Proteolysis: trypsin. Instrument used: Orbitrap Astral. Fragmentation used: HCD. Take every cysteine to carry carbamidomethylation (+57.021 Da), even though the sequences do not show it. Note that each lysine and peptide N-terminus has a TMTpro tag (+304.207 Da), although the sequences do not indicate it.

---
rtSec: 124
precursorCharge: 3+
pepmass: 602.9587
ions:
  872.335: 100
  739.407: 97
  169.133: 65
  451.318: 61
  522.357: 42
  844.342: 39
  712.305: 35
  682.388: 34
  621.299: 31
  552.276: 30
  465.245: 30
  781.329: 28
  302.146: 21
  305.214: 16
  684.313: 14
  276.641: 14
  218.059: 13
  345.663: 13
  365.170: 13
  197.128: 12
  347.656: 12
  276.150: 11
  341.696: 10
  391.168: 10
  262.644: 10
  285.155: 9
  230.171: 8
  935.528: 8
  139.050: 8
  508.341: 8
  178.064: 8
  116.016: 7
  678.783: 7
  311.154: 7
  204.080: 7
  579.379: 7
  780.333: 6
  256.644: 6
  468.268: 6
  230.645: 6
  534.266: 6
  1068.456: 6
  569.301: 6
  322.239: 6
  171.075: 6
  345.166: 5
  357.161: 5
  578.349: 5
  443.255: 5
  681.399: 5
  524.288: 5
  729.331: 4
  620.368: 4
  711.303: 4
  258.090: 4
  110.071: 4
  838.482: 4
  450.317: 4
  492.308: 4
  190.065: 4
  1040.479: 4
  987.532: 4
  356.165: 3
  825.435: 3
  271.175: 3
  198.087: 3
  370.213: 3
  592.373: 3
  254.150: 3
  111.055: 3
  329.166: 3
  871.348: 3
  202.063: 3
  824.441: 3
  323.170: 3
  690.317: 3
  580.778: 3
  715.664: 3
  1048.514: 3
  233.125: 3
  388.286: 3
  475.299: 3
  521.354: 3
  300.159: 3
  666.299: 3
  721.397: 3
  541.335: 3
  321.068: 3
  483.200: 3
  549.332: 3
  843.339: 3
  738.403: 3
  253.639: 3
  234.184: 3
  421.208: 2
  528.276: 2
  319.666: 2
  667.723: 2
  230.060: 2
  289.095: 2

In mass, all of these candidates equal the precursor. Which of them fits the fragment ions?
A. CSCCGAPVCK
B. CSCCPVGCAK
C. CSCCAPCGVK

B, which is CSCCPVGCAK. Looking at matched b and y ions, we get 7 for A, 13 for B and 7 for C.

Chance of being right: 0.99
Marked peaks:
internal PV-CO: 169.133
internal GC-CO: 190.065
internal PV: 197.128
internal GC: 218.059
internal PVG: 254.150
internal CP: 258.090
internal GCA: 289.095
intact tag: 305.214
internal CC: 321.068
y(3)++: 341.696
internal CPV: 357.161
y(1)+: 451.318
b(1)+: 465.245
y(6)++: 468.268
y(2)+: 522.357
b(2)-H2O+: 534.266
b(2)+: 552.276
y(3)+: 682.388
a(3)+: 684.313
b(3)+: 712.305
y(4)-H2O+: 721.397
y(4)+: 739.407
y(5)+: 838.482
a(4)+: 844.342
b(4)+: 872.335
y(6)+: 935.528
b(6)+: 1068.456